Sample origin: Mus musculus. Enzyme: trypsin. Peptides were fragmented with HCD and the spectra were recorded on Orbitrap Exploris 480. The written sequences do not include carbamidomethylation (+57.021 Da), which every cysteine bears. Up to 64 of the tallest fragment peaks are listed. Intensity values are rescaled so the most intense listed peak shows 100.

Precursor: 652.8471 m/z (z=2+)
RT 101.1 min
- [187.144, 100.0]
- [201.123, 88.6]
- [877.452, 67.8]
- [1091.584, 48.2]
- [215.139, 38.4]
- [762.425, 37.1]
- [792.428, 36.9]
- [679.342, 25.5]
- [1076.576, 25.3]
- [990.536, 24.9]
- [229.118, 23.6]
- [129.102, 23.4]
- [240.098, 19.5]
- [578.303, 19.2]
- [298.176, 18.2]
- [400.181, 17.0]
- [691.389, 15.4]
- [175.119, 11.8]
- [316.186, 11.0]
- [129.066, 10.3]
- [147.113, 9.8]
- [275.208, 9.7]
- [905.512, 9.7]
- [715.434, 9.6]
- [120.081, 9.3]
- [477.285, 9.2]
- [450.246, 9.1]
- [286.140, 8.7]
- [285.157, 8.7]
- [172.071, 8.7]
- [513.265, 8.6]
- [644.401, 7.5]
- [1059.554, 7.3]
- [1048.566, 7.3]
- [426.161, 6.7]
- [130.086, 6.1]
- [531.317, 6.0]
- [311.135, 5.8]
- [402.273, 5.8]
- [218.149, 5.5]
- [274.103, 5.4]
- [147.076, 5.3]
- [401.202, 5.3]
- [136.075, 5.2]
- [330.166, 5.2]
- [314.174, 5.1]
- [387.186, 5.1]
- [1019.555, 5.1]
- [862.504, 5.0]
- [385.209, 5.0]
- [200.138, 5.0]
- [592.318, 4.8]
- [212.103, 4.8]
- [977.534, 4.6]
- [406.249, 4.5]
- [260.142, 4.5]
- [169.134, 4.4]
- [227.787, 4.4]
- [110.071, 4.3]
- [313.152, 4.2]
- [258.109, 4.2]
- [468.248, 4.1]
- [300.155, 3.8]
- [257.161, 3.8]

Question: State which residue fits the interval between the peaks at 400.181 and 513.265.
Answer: The residue matching the gap of 113.084 is leucine or isoleucine (L/I), residue mass 113.084.

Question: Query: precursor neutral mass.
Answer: By the relation M = (m/z − 1.00728) × 2, M is 1303.680 Da.

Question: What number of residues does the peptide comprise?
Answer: 12 residues long.

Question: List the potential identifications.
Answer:
- DIGNIISDAMKK [very strong]

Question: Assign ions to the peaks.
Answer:
147.113 y1 +K
275.208 y2 +K
406.249 y3 +M
477.285 y4 +A
592.318 y5 +D
679.342 y6 +S
792.428 y7 +I
905.512 y8 +I
1019.555 y9 +N
1076.576 y10 +G
229.118 b2 +DI
286.140 b3 +G
400.181 b4 +N
513.265 b5 +I
129.102 y1-H2O
130.086 y1-NH3
1059.554 y10-NH3
201.123 a2
274.103 internal SDA
285.157 internal IGN
387.186 internal ISDA
Probable second peptide in the scan: EQADFAIEALAK/2 at m/z 653.34, with y2 218.149, b2 258.109, y4 402.273, y5 531.317, y6 644.401, y7 715.434, y8 862.504, y9 977.534, y10 1048.566